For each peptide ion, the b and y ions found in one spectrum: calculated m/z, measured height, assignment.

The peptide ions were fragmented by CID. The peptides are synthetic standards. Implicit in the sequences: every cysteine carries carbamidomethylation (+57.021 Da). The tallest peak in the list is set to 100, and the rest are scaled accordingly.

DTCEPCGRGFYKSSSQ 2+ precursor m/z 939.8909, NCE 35
377.11 2 b3
408.17 3 y4
506.16 4 b4
536.27 9 y5
672.26 3 b11^2
687.32 38 y12^2
699.33 8 y6
736.31 3 b12^2
751.84 5 y13^2
763.24 2 b6
779.82 23 b13^2
823.34 9 b14^2
831.85 12 y14^2
846.40 2 y7
866.86 9 b15^2
882.38 100 y15^2
903.42 7 y8
976.36 7 b8
1033.38 3 b9
1059.52 1 y9
1116.54 7 y10
1180.45 18 b10
1276.57 2 y11
1343.51 27 b11
1373.63 25 y12
1471.61 16 b12
1502.67 2 y13

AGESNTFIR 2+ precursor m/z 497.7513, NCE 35
175.12 35 y1
258.11 21 b3
288.20 40 y2
345.14 14 b4
433.72 35 y7^2
435.27 63 y3
459.18 16 b5
462.23 25 y8^2
536.32 46 y4
560.23 11 b6
650.36 42 y5
707.30 9 b7
737.39 100 y6
820.38 26 b8
866.44 14 y7
923.46 4 y8

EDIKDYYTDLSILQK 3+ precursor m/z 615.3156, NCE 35
275.17 7 y2
351.23 10 y6^2
388.26 24 y3
408.74 10 y7^2
459.27 21 y8^2
464.21 2 b7^2
501.34 31 y4
514.73 12 b8^2
540.80 5 y9^2
572.25 29 b9^2
588.37 100 y5
601.28 5 b5
628.79 19 b10^2
672.30 12 b11^2
701.46 33 y6
728.85 7 b12^2
743.89 5 y12^2
764.35 5 b6
785.39 26 b13^2
800.44 7 y13^2
816.48 36 y7
849.42 31 b14^2
917.53 17 y8
927.41 12 b7
1028.46 5 b8
1143.48 10 b9

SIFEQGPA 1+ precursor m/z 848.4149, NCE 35
348.19 6 b3
372.19 15 y4
477.23 14 b4
501.23 10 y5
605.29 41 b5
648.30 35 y6
662.31 100 b6
759.37 3 b7

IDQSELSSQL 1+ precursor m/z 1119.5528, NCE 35
444.21 3 b4
547.31 14 y5
573.25 18 b5
676.35 4 y6
686.34 33 b6
763.38 11 y7
773.37 19 b7
860.40 14 b8
891.44 5 y8
988.46 100 b9
1006.47 4 y9

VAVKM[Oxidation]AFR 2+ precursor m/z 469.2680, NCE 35
171.11 17 b2
175.12 13 y1
270.18 5 b3
322.19 11 y2
334.68 15 y5^2
384.22 100 y6^2
393.22 12 y3
398.28 13 b4
419.73 60 y7^2
540.26 43 y4
545.31 20 b5
616.35 7 b6
668.35 37 y5
763.42 10 b7
767.42 27 y6
838.46 2 y7